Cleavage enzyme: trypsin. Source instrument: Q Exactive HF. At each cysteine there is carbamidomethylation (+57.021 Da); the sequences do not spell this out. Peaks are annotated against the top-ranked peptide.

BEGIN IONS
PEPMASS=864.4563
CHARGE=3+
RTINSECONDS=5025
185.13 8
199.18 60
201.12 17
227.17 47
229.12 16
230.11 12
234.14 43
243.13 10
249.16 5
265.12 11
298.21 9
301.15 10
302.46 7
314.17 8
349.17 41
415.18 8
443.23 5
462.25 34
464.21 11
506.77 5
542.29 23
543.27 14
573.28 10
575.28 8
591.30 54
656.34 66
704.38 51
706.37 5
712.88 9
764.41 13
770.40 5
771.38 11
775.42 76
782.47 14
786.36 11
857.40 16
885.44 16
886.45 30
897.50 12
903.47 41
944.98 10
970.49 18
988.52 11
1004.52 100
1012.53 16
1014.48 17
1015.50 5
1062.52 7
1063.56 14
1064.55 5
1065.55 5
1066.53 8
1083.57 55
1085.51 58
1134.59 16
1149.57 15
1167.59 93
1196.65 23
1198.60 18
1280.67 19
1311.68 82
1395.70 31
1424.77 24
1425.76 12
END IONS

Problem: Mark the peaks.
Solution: internal LA (185.13) | a2 (199.18) | internal LD-CO (201.12) | b2 (227.17) | internal LD (229.12) | internal TQ (230.11) | y2 (234.14) | internal IE (243.13) | internal YT (265.12) | b3 (298.21) | internal TQA (301.15) | internal LAE (314.17) | y3 (349.17) | internal LDDA (415.18) | y8-H2O^2+ (443.23) | y4 (462.25) | internal YTQA (464.21) | b9^2+ (506.77) | b10^2+ (542.29) | y5-H2O (573.28) | y5 (591.30) | b12^2+ (656.34) | y6 (704.38) | b13^2+ (712.88) | y7 (775.42) | b7 (782.47) | y8-NH3 (886.45) | b8 (897.50) | y8 (903.47) | y9 (1004.52) | b9 (1012.53) | b19^2+ (1065.55) | b10 (1083.57) | y10-H2O (1149.57) | y10 (1167.59) | b11 (1196.65) | y11 (1280.67) | b12 (1311.68) | y12 (1395.70) | b13 (1424.77)

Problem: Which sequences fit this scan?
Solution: LLAENKLDDAIDIYTQAIEIDSK, very strong, 99%

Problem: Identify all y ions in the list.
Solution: y2, y3, y4, y5, y6, y7, y8, y9, y10, y11 and y12.

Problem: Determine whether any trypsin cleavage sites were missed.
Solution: Yes, 1: after K6.